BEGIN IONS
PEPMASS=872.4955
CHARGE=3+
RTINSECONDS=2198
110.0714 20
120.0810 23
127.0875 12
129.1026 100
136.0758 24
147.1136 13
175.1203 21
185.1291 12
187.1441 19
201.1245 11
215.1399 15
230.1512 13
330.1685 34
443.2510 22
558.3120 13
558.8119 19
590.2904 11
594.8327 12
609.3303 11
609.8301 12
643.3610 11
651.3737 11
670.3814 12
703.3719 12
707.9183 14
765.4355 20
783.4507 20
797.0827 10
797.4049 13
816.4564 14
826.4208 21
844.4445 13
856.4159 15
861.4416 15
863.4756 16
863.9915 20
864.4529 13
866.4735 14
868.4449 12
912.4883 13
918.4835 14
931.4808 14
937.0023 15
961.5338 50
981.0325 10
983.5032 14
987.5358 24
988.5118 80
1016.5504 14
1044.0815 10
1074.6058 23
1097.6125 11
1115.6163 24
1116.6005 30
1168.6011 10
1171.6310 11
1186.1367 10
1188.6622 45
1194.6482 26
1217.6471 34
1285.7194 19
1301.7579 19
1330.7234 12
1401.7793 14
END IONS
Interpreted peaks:
ion	m/z
y1 +R	175.1203
y5	590.2904
y6 +I	703.3719
y7 +I	816.4564
y8 +D	931.4808
y9 +G	988.5118
y10 +K	1116.6005
y10++	558.8119
y11 +T	1217.6471
y11++	609.3303
y12 +I	1330.7234
y13 +A	1401.7793
y18++	937.0023
y19++ +T	987.5358
y20++ +L	1044.0815
y23++ +GPF	1194.6482
b10	1016.5504
b11 +V	1115.6163
b11++	558.3120
b13 +VA	1285.7194
b13++	643.3610
y23-NH3++	1186.1367
b11-H2O	1097.6125
parent-H2O+++	866.4735
imm(F)	120.0810
y11++ isotope	609.8301
Suggested sequence: KVGPFLTSADVVAITKGDIISQAER (confidence 90%)
Monoisotopic mass: 2614.4330 Da
Mass error: +12.1 ppm
Matched intensity: 40%
Cleavages seen: 16 of 24
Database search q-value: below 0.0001
From protein: ATP binding putative nickel incorporation protein (MMP0271, Q6M0J9)
Position in protein: 121-145
Protein's organism: Methanococcus maripaludis
Residues whose order the peaks leave open: K1-V2, G3-F5, S8-D10, S21-E24
Probable co-eluting peptide: TLDLLNISEKELISR, charge 2, m/z 872.50; its peaks: b2 215.1399, b3 330.1685, b4 443.2510, b6 670.3814, y8 961.5338, y10 1188.6622

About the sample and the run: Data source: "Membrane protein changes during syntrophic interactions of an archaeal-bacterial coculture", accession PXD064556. Species in the dataset: Nitratidesulfovibrio vulgaris str. Hildenborough and Methanococcus maripaludis S2. Conditions of this sample: treatment: monoculture; material: whole cells; medium: CCMA medium, anaerobic, 37 °C; time: stationary phase. The protease used was trypsin. Acquisition: HCD on Orbitrap Exploris 480.